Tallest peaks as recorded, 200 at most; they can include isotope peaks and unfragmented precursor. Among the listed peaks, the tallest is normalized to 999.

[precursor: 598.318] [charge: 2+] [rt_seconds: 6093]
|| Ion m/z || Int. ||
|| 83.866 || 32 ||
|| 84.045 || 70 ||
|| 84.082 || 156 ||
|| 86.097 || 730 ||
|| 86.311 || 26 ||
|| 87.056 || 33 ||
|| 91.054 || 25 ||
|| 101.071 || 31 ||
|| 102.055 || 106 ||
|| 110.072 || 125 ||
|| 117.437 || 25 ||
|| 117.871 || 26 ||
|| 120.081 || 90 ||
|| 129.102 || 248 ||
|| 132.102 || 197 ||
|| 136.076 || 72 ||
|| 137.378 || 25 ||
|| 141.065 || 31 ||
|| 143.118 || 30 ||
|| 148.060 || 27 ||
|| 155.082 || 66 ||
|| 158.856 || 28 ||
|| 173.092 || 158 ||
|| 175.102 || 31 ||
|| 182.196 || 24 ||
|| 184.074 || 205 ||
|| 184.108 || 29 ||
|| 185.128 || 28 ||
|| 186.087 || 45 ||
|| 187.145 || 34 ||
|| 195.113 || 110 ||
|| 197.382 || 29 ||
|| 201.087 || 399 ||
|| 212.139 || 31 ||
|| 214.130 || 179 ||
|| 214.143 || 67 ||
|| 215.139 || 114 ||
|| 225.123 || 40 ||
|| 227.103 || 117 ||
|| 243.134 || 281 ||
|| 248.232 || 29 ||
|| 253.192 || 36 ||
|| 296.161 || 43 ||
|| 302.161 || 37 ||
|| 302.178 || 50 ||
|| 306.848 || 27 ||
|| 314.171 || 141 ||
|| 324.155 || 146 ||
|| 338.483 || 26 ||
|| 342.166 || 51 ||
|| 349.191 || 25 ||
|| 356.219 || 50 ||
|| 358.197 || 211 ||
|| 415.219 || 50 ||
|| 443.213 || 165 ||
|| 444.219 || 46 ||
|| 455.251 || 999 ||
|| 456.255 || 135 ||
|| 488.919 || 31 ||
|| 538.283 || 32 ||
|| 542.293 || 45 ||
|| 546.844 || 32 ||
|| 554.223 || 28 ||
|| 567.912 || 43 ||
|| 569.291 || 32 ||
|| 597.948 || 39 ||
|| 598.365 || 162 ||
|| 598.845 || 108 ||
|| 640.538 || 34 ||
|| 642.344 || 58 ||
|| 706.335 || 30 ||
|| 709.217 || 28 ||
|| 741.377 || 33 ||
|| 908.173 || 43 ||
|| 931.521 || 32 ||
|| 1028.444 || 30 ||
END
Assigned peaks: y1 132.102, y3 358.197, y4 455.251, y5 569.291, b2 201.087, b3 314.171, b4 443.213, b7 741.377, y2-18 243.134, b3-18 296.161, b5-18 538.283, a2 173.092, a4 415.219, internal IA 185.128, internal AN 186.087, internal PP 195.113, internal PE 227.103, internal PPE 324.155, internal LEI 356.219, imm E-18 84.045, imm L/I 86.097, imm N 87.056, imm E 102.055, b4 isotope 444.219, y4 isotope 456.255
Call: AELEIANPPEL
Certainty: confident, 99%
Theoretical neutral mass: 1194.6132 Da; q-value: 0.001; Protein match: Lysine-specific demethylase 3A (KDM3A, Q9Y4C1); Location: 426-436

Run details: Sample source (organism): Homo sapiens. Experimental condition: strain: HAP1; material: cultured cells; extract: HLA class I immunopeptides (W6/32 immunoprecipitation). Keep in mind that nobody digested this sample with a protease before measuring it. Acquisition: HCD on Q Exactive HF.